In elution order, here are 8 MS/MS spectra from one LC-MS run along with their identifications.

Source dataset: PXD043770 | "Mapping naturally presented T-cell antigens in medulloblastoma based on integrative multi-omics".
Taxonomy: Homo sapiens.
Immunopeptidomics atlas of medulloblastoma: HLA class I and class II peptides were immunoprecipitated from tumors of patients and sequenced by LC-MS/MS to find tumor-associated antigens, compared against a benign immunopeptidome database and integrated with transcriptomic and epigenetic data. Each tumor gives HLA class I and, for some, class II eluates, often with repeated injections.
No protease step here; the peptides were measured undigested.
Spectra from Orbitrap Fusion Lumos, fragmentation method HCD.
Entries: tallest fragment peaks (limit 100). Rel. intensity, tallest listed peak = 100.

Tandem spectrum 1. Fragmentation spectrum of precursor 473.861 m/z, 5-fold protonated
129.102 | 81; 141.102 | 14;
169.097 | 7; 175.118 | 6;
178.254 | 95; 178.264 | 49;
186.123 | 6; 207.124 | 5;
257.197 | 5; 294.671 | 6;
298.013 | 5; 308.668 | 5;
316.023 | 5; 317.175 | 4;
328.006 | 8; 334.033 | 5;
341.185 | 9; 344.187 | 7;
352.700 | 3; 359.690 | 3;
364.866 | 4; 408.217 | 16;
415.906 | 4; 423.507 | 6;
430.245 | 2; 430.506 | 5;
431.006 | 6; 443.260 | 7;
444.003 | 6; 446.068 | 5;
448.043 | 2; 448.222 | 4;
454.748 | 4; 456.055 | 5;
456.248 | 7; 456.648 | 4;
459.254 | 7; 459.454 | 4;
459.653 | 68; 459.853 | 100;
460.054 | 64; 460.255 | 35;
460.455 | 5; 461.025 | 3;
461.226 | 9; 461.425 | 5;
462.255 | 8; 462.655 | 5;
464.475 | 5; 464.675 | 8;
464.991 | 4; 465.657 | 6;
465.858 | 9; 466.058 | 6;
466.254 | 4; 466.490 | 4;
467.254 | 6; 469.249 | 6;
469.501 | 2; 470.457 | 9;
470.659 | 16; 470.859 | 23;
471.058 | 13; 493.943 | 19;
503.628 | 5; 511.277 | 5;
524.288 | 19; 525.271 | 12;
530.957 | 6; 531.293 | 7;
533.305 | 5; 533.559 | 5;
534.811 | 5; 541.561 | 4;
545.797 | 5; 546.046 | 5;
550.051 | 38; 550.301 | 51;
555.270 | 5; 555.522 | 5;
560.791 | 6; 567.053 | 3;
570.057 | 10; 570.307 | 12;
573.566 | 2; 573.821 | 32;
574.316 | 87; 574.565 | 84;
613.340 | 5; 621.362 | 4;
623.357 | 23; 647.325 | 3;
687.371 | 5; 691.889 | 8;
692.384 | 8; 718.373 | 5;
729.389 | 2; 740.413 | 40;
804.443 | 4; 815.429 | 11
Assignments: 175.118 y1; 524.288 y8^2; 573.821 y9^2; 623.357 y10^2; 415.906 y10^3; 691.889 y11^2; 740.413 y12^2; 493.943 y12^3; 804.443 y13^2; 459.653 y20^5; 169.097 b2; 687.371 b7; 344.187 b7^2; 560.791 b11^2; 141.102 a2; 470.457 parent-NH3^5; 459.853 y20^5+i; 460.054 y20^5+2i; 460.255 y20^5+3i; 470.659 parent-NH3^5+i; 470.859 parent-NH3^5+2i; 471.058 parent-NH3^5+3i; 692.384 y11^2+i
Best candidate: APARPGHAQPHVVYKRQAPER
Confidence: high, 99%
Modifications: none | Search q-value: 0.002

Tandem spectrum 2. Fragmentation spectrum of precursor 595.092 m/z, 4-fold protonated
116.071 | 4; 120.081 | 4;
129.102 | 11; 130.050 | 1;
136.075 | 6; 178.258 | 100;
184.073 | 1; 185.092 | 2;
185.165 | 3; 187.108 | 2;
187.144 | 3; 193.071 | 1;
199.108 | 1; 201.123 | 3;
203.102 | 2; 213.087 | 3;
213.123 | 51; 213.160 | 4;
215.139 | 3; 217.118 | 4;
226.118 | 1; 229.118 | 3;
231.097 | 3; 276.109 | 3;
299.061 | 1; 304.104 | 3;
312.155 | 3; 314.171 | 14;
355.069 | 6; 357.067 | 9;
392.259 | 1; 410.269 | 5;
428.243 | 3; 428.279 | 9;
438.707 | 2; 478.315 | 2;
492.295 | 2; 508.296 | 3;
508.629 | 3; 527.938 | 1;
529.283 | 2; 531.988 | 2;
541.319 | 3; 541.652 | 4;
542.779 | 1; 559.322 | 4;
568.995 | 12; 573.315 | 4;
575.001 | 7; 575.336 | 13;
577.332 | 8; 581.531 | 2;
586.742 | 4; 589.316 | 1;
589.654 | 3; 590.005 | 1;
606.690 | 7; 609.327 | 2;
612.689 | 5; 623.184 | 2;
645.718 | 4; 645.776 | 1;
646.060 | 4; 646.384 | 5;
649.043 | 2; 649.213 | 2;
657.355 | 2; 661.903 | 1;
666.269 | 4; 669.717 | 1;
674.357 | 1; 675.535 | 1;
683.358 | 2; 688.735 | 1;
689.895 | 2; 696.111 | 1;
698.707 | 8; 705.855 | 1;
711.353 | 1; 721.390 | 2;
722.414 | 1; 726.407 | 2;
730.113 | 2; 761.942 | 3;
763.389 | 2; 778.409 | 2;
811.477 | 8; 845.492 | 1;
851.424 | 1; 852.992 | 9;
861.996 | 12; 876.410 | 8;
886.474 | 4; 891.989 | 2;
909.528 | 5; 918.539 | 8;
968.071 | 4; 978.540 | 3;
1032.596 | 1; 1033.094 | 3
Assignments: 116.071 y1; 213.123 y2; 314.171 y3; 661.903 b12^2; 761.942 b14^2; 508.296 b14^3; 811.477 b15^2; 541.319 b15^3; 861.996 b16^2; 575.001 b16^3; 918.539 b17^2; 612.689 b17^3; 968.071 b18^2; 645.718 b18^3; 1032.596 b19^2; 688.735 b19^3; 722.414 b20^3; 852.992 b16-H2O^2; 909.528 b17-H2O^2; 508.629 b14^3+i; 541.652 b15^3+i; 575.336 b16^3+i; 1033.094 b19^2+i
Best candidate: RPGSKVNKKEVVEAVTIVETPP
Confidence: fairly high, 90%
Modifications: none | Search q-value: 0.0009

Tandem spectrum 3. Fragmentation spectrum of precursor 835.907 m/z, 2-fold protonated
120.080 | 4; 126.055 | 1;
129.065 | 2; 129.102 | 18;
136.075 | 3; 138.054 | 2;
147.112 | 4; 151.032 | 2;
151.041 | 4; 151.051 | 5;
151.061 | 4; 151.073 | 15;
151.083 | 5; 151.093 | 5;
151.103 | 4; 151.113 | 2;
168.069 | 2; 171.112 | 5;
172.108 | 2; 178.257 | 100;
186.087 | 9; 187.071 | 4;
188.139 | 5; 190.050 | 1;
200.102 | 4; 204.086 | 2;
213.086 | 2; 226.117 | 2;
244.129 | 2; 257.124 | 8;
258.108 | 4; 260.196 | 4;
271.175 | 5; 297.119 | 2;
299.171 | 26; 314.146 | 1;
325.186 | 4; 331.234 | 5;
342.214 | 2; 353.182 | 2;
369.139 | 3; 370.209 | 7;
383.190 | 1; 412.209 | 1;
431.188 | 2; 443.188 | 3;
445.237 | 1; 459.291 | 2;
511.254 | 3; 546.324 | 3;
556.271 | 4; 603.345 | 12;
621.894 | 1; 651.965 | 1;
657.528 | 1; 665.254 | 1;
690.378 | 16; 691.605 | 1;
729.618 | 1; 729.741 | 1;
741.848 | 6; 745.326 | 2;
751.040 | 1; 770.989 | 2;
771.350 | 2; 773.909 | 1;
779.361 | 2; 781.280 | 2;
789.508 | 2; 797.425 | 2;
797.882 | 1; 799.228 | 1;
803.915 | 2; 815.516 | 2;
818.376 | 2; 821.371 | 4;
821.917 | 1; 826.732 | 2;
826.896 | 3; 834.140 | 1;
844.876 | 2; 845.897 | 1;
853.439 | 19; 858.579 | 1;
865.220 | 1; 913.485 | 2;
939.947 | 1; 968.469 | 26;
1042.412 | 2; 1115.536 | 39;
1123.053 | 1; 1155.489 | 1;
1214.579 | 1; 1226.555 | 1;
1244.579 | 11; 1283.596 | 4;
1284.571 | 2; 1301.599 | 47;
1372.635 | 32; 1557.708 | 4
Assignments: 147.112 y1; 260.196 y2; 331.234 y3; 459.291 y4; 546.324 y5; 603.345 y6; 690.378 y7; 853.439 y8; 968.469 y9; 1115.536 y10; 1244.579 y11; 1301.599 y12; 1372.635 y13; 1557.708 y15; 779.361 y15^2; 171.112 b2; 299.171 b3; 370.209 b4; 556.271 b6; 129.102 y1-H2O; 1283.596 y12-H2O; 1284.571 y12-NH3; 741.848 y14-H2O^2; 353.182 b4-NH3; 271.175 a3; 342.214 a4; 826.896 parent-H2O^2; 129.065 internal-AG; 172.108 internal-QA-CO; 186.087 internal-GQ; 187.071 internal-GE; 200.102 internal-QA; 257.124 internal-GQA; 258.108 internal-AGE; 314.146 internal-GQAG; 120.080 immonium F; 136.075 immonium Y
Best candidate: IGQAGEFDYSGSQAIK
Confidence: high, 99%
Modifications: none | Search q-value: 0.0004

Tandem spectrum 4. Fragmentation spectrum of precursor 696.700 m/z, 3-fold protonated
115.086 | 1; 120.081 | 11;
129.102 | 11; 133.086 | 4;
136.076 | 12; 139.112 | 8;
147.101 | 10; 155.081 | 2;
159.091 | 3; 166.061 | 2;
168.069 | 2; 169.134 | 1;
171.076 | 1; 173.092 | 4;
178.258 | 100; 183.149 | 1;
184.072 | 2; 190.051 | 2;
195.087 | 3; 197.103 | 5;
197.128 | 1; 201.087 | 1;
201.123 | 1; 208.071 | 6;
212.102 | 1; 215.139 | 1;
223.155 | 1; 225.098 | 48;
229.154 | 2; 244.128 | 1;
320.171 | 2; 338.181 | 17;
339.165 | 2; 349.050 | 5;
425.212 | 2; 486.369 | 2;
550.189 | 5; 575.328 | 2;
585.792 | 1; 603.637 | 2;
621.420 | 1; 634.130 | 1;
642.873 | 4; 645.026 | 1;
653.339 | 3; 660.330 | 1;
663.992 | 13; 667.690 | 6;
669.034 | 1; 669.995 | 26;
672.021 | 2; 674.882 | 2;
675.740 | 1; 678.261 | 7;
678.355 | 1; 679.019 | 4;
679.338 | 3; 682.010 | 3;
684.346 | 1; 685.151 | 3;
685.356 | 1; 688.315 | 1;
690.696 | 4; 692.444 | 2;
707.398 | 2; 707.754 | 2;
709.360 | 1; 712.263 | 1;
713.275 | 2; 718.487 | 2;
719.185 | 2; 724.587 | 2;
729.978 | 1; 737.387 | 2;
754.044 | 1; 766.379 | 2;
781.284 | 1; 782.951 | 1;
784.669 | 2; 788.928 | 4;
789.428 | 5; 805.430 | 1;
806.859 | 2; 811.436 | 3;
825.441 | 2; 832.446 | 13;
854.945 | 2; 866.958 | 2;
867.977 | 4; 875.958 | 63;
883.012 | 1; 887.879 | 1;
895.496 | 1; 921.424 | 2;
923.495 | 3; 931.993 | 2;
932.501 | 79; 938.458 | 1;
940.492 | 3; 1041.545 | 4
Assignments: 642.873 y10^2; 707.398 y11^2; 788.928 y12^2; 832.446 y13^2; 875.958 y14^2; 932.501 y15^2; 667.690 y16^3; 225.098 b2; 338.181 b3; 425.212 b4; 940.492 y7-NH3; 1041.545 y8-NH3; 866.958 y14-H2O^2; 923.495 y15-H2O^2; 320.171 b3-H2O; 197.103 a2; 690.696 parent-H2O^3; 197.128 internal-IT-H2O; 201.123 internal-LS; 215.139 internal-IT; 136.076 immonium Y; 159.091 immonium W; 789.428 y12^2+i
Best candidate: SHLSSYEIITPWRLTRE
Confidence: fairly high, 90%
Modifications: none | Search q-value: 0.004

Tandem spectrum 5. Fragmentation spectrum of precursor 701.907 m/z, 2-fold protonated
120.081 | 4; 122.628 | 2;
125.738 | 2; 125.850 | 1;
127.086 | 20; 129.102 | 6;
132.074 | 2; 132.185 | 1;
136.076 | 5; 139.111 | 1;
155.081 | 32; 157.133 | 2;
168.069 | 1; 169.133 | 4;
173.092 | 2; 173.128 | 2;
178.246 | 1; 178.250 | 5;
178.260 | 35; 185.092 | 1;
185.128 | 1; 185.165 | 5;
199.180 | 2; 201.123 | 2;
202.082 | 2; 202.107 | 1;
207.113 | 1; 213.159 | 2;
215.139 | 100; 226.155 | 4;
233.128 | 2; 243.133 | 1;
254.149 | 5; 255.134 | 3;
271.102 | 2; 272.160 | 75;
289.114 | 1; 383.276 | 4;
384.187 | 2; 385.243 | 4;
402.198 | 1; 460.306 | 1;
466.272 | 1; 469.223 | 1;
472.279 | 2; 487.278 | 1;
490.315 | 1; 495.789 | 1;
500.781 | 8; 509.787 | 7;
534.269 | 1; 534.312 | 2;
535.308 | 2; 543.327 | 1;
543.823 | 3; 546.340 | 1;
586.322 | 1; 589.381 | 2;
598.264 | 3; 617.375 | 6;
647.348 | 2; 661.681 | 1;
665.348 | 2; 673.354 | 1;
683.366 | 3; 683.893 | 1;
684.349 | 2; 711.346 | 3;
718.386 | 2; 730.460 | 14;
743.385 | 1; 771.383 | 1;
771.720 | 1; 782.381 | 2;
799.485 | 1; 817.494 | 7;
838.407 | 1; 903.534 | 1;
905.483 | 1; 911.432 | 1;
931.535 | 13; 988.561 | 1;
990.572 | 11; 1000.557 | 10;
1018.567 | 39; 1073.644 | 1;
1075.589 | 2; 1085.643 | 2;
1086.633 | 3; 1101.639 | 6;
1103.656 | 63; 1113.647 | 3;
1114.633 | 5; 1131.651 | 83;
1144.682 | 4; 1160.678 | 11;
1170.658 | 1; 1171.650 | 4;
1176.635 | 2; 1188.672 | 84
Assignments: 215.139 y2; 272.160 y3; 385.243 y4; 472.279 y5; 586.322 y6; 673.354 y7; 1176.635 y11; 383.276 b3; 546.340 b4; 617.375 b5; 730.460 b6; 817.494 b7; 931.535 b8; 466.272 b8^2; 1018.567 b9; 509.787 b9^2; 1131.651 b10; 1188.672 b11; 254.149 y3-H2O; 799.485 b7-H2O; 1000.557 b9-H2O; 500.781 b9-H2O^2; 1113.647 b10-H2O; 1114.633 b10-NH3; 1170.658 b11-H2O; 1171.650 b11-NH3; 199.180 a2; 589.381 a5; 903.534 a8; 990.572 a9; 1103.656 a10; 1160.678 a11; 127.086 internal-GP-CO; 155.081 internal-GP; 157.133 internal-AL-CO; 173.128 internal-LS-CO; 185.128 internal-AL; 201.123 internal-LS; 202.082 internal-SN; 271.102 internal-SNS-H2O; 289.114 internal-SNS; 402.198 internal-LSNS; 136.076 immonium Y
Best candidate: ILRYALSNSIGPV
Confidence: high, 99%
Modifications: none | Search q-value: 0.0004

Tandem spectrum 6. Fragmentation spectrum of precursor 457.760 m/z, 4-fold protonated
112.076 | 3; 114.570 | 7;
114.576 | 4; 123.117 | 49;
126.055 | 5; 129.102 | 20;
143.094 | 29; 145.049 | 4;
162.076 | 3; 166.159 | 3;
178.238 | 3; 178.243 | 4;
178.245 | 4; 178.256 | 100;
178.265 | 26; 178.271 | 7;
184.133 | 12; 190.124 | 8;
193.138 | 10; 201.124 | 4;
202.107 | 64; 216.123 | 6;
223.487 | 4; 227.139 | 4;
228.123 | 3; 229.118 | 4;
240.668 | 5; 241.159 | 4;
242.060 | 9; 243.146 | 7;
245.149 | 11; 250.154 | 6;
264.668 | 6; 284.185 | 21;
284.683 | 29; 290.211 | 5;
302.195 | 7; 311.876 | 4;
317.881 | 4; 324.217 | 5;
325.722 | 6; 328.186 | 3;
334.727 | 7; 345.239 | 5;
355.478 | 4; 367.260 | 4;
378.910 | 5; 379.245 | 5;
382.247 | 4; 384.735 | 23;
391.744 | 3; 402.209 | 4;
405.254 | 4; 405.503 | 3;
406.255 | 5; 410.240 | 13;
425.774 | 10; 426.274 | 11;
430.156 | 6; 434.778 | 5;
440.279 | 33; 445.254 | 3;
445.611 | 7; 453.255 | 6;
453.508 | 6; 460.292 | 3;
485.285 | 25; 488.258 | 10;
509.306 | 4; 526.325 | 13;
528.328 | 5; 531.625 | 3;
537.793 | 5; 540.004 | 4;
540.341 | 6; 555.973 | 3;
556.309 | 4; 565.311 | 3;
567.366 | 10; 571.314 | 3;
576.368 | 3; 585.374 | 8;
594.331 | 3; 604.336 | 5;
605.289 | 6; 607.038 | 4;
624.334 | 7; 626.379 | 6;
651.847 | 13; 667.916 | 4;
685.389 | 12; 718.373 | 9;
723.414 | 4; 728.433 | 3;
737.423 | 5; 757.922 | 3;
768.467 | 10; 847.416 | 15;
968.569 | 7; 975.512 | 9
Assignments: 605.289 y5; 718.373 y6; 847.416 y7; 975.512 y8; 488.258 y8^2; 537.793 y9^2; 594.331 y10^2; 651.847 y11^2; 757.922 y13^2; 201.124 y2-H2O; 410.240 b4-NH3; 509.306 b5-NH3; 624.334 b6-NH3; 737.423 b7-NH3; 453.255 parent-H2O^4; 453.508 parent-H2O^4+i
Best candidate: QGKIVDLVKELDRDTV
Confidence: fairly high, 90%
Modifications: none | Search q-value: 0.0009

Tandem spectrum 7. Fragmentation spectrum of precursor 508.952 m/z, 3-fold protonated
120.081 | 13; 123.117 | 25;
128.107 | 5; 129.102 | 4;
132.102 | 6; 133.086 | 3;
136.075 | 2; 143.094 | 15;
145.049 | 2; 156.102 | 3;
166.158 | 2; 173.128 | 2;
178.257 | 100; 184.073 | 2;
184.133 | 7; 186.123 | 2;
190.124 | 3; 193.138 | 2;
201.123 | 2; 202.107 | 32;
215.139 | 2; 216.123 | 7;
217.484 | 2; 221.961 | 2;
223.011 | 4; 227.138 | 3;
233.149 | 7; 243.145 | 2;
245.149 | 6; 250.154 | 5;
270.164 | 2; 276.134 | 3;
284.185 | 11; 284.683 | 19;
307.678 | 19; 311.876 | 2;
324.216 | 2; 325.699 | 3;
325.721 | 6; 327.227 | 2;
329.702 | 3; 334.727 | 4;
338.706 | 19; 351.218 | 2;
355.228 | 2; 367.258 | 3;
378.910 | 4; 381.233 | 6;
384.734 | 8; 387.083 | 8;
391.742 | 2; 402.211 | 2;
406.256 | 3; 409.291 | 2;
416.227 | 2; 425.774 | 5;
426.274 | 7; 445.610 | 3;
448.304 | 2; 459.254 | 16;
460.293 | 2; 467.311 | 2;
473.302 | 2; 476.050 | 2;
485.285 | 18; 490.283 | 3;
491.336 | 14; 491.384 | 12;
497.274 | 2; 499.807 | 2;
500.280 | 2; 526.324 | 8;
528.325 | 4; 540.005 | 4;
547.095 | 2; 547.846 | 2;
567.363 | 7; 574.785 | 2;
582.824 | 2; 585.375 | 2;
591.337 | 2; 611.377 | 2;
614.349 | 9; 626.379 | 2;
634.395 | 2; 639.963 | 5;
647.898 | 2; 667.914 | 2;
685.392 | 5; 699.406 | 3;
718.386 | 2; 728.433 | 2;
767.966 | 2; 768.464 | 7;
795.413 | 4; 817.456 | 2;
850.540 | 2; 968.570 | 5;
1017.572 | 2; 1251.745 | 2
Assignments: 132.102 y1; 233.149 y2; 186.123 b2; 718.386 b6; 817.456 b7; 1017.572 b9; 582.824 b10^2; 215.139 y2-H2O; 500.280 b9-H2O^2; 120.081 immonium F
Best candidate: GKKEFQVSLFQTL
Confidence: fairly high, 90%
Modifications: none | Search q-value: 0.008

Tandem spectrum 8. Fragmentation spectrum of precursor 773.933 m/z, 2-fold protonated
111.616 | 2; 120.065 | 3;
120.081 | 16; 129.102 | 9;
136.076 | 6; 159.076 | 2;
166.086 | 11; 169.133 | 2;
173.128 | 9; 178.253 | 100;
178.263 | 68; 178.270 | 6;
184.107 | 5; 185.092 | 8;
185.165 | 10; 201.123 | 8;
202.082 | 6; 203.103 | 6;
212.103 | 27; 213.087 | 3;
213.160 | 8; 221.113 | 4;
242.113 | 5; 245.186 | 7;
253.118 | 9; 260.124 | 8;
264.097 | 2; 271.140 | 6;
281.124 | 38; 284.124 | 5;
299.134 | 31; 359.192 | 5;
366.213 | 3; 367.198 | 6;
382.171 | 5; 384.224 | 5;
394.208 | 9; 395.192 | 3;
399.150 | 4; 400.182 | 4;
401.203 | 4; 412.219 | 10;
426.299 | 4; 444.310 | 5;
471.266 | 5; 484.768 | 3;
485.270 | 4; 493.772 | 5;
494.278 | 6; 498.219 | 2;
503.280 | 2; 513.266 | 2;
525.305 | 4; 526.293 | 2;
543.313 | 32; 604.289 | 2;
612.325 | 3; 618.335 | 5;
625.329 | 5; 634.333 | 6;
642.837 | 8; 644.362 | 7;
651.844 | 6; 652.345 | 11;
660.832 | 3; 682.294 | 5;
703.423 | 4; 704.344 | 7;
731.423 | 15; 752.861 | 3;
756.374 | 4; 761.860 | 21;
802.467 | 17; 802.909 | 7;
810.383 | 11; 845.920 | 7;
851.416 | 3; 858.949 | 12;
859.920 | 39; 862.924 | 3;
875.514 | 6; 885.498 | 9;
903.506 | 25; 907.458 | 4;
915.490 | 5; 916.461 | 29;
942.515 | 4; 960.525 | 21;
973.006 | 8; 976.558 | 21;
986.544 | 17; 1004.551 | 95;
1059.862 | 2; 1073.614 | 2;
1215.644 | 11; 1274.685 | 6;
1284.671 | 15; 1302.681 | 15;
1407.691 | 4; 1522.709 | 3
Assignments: 245.186 y2; 543.313 y5; 644.362 y6; 202.082 b2; 471.266 b4; 618.335 b5; 731.423 b6; 903.506 b8; 1004.551 b9; 1215.644 b11; 1302.681 b12; 651.844 b12^2; 525.305 y5-H2O; 526.293 y5-NH3; 885.498 b8-H2O; 986.544 b9-H2O; 493.772 b9-H2O^2; 1284.671 b12-H2O; 642.837 b12-H2O^2; 703.423 a6; 875.514 a8; 976.558 a9; 1274.685 a12; 281.124 internal-PNS-H2O; 299.134 internal-PNS; 400.182 internal-TPNS; 412.219 internal-PNSL; 120.081 immonium F; 494.278 b9-H2O^2+i
Best candidate: SNLRFLATTPNSLL
Confidence: high, 99%
Modifications: none | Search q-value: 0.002